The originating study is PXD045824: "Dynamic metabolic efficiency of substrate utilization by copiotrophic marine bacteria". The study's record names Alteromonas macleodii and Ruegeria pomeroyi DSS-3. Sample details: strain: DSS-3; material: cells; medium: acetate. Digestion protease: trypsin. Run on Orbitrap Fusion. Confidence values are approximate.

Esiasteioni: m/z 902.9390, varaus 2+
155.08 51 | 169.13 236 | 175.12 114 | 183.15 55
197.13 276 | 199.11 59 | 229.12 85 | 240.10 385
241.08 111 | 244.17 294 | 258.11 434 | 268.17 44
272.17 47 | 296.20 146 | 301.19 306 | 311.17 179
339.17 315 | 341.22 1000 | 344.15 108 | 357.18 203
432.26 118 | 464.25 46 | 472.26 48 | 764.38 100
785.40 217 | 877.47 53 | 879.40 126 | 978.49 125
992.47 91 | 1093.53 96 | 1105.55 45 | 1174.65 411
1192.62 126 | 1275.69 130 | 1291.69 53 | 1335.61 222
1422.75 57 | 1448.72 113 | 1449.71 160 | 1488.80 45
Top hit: EQVIDDLIDEYMPPK [99%]
Mods: none
Calculated mass: 1803.8601 Da
Matched intensity: 50%
Bonds covered: 8 of 14
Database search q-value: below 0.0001
Protein: Protein translocase subunit SecA 1 (secA1, Q5LWK0)
Protein's organism: Ruegeria pomeroyi
Assignments: int(ID) 229.12 | b2-H2O 240.10 | b2-NH3 241.08 | y2 244.17 | b2 258.11 | b3-H2O 339.17 | y3 341.22 | int(IDD) 344.15 | b3 357.18 | y4 472.26 | y7 879.40 | y8 992.47 | y11 1335.61
Another precursor seems to contribute: FGLPVVTLVDTAGAYPGK [z=2] - y3 301.19 | y4 464.25 | y10 978.49 | y12 1192.62 | y13 1291.69